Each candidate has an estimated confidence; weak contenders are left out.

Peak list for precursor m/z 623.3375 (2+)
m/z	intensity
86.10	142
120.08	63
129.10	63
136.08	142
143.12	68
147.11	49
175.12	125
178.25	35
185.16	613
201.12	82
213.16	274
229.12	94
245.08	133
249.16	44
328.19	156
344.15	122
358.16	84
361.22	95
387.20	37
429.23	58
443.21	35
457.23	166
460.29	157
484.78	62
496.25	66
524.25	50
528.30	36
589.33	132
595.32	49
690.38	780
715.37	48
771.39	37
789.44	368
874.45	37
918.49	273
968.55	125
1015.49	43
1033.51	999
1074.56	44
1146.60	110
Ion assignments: 1033.51 is y9+, 690.38 is y6+, 185.16 is a2+, 789.44 is y7+, 213.16 is b2+, 918.49 is y8+, 457.23 is b4+, 460.29 is y4+, 328.19 is b3+, 86.10 is L/I immonium, 245.08 is internal DE, 589.33 is y5+, 175.12 is y1+, 344.15 is internal DEV, 1146.60 is y10+, 361.22 is y3+, 229.12 is internal LD, 358.16 is internal LDE, 201.12 is internal VT, 429.23 is a4+
What it could be:
#1 VLDEVTEVSVR | very high
Calculated monoisotopic mass: 1244.6612 Da | Matched intensity: 81% | Cleavages seen: 9 of 10 | Order taken from the database: S9-V10

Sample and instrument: Experimental condition: organism: Saccharomyces cerevisiae. Peptides were produced with trypsin as the protease. Tandem mass spectra were obtained by HCD.